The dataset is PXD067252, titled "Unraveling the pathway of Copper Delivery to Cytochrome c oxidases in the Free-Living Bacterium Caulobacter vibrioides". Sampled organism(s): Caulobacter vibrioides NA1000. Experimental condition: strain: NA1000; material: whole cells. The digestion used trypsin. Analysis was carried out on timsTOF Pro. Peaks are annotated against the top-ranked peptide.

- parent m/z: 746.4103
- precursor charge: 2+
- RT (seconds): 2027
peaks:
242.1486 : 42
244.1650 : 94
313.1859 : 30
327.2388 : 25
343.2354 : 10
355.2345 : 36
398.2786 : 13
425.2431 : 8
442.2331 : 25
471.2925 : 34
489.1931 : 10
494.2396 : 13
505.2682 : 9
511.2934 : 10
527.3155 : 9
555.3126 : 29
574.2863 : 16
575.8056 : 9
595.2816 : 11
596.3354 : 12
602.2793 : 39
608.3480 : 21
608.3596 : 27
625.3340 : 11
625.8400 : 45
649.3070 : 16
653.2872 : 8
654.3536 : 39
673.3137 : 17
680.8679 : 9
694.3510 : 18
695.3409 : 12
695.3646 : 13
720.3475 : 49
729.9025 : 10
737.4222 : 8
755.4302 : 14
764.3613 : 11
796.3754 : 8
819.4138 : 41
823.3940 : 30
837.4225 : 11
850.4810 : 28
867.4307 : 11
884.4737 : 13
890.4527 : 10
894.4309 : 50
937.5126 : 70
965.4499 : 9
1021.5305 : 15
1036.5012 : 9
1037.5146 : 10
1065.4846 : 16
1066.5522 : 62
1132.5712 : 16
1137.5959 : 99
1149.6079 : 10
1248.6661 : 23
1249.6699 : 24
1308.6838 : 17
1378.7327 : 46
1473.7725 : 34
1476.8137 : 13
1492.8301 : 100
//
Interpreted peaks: y2 +PK = 244.1650, y3 +V = 343.2354, y5 +GA = 471.2925, y6 +H = 608.3480, y8 +LE = 850.4810, y9 +S = 937.5126, y10 +E = 1066.5522, y11 +A = 1137.5959, y12²⁺ +L = 625.8400, y13²⁺ +G = 654.3536, y14 +A = 1378.7327, b3 +LAG = 242.1486, b4 +L = 355.2345, b6 +AE = 555.3126, b8 +SL = 755.4302, b9 +E = 884.4737, b10 +H = 1021.5305, b12 +GA = 1149.6079, b13 +V = 1248.6661, y14-H2O²⁺ = 680.8679, b8-H2O = 737.4222, a4 = 327.2388, a6 = 527.3155, int(AGLA) = 313.1859, b13+i = 1249.6699
Rank 1: LAGLAESLEHGAVPK [0.99]
Mods: none | Calculated mass: 1490.8093 Da | Matched intensity: 53% | Bonds covered: 12 of 14 | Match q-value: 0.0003 | Species: Caulobacter vibrioides | Neutral mass: 1490.806 Da | Order taken from the database: G11-A12, P14-K15